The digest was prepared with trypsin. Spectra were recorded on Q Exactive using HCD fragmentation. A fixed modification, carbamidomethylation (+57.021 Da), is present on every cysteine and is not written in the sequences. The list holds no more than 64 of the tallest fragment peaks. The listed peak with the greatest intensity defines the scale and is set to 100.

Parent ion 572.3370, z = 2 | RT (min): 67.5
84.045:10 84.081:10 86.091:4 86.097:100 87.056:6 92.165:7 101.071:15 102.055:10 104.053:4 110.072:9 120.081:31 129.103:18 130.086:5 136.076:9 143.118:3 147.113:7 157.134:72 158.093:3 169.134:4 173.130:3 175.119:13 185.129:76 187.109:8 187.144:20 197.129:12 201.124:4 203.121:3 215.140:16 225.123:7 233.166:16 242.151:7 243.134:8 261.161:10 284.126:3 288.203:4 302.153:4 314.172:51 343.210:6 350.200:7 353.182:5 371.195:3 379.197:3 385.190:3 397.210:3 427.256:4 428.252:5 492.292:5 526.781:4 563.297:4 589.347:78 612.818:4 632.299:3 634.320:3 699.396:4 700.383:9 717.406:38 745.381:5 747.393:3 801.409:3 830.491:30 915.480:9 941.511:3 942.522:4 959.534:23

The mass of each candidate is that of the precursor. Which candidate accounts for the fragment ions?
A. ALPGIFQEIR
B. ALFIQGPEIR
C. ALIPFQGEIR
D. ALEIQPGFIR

Final answer: D, ALEIQPGFIR. How many b and y ions match? 4 for A, 4 for B, 4 for C and 10 for D.

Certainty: almost certain, 99%
Fragment assignments:
84.045  imm(E-H2O)
86.097  imm(L/I)
101.071  imm(Q)
102.055  imm(E)
120.081  imm(F)
157.134  a(2)
158.093  y(1)-NH3
175.119  y(1)
185.129  b(2)
215.140  internal LE-CO
225.123  internal LE-H2O
233.166  internal FI-CO
242.151  internal IQ
243.134  internal LE
261.161  internal FI
288.203  y(2)
302.153  internal PGF
314.172  b(3)
353.182  internal EIQ-H2O
371.195  internal EIQ
427.256  b(4)
492.292  y(4)
589.347  y(5)
700.383  y(6)-NH3
717.406  y(6)
830.491  y(7)
959.534  y(8)